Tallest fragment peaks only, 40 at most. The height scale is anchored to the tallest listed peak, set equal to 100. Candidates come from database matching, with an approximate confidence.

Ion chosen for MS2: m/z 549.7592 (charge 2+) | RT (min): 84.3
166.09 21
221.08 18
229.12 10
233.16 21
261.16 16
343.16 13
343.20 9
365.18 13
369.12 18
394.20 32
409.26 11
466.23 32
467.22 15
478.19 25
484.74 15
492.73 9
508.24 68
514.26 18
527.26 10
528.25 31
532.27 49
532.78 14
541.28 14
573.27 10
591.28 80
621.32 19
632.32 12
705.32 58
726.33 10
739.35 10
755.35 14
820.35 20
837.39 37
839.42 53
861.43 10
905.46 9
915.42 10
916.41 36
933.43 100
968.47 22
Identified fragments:
ion	m/z
y1	166.09
y3	394.20
y4	508.24
y5	621.32
b4	478.19
b5	591.28
b6	705.32
b7	820.35
b8	933.43
y2-18	261.16
b5-18	573.27
b8-18	915.42
b8-17	916.41
int(DL)	229.12
int(LND)	343.16
First choice: SFNELNDLF
Confidence in the match: secure
Lower-ranked matches: none in contention
Elemental formula: C50H71N11O17
Calculated mass: 1097.5029 Da
Precursor mass error: +0.8 ppm
Share of listed intensity explained: 52%
Organism: Homo sapiens
Observed mass: 1097.504 Da
Residues whose order the peaks leave open: S1-E4

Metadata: Organism(s): Homo sapiens. The sample: material: CD34-enriched hematopoietic progenitor cells from mobilized blood; clinical group: benign (no hematological malignancy); extract: HLA class I peptides (W6/32 immunoaffinity); method: nano-LC-MS/MS, Orbitrap Fusion Lumos, CID, positive. Was there a digestion step? No, the peptides were measured without protease treatment. Fragmentation technique: CID.